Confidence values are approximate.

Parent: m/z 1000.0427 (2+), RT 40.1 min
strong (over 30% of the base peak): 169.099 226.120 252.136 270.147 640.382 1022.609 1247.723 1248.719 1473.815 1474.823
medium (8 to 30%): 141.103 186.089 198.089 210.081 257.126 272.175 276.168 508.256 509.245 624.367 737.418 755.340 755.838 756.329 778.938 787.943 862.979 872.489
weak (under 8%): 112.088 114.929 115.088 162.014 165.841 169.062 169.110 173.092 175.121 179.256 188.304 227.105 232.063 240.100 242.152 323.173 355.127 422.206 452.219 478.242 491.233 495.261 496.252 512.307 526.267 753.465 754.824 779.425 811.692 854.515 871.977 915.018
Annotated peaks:
- 640.38: y6
- 1022.61: y10
- 1474.82: y14 M+1
- 226.12: int(PQ)
- 270.15: int(PAT)
- 1473.82: y14
- 1247.72: y12
- 252.14: int(PAT-H2O)
- 169.10: int(AP)
- 186.09: b2
- 257.13: b3
- 272.18: y2
- 787.94: y15++
- 141.10: int(AP-CO)
- 737.42: y14++
- 624.37: y12++
- 508.26: b6-H2O
- 862.98: y17-H2O++
- 778.94: y15-H2O++
- 509.25: b6-NH3
- 240.10: b3-NH3
- 169.06: b2-NH3
- 526.27: b6
- 871.98: y17++
- 854.52: y8
- 779.43: y15-NH3++
- 227.11: int(PQ[Deamidated])
- 452.22: int(PQ[Deamidated]PQ)
- 323.17: int(PQP)
- 753.47: y7
- 495.26: int(PQPAT)
- 175.12: y1
- 173.09: int(AT)
- 112.09: imm. R-NH3
ID: NAAPATPQ[Deamidated]PQPATIPASLPR (95%)
Monoisotopic mass: 1998.0534 Da; Explained intensity: 74%; Protein: Docking protein 2 (DOK2, O60496); Location: 247-266; Taxon: Homo sapiens; Order taken from the database: N1-A2, P4-A5, P7-Q8, P9-Q10, P11-A12, P15-L18

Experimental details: Organism(s): Homo sapiens. Digestion was done with trypsin. Fragmentation mode: HCD.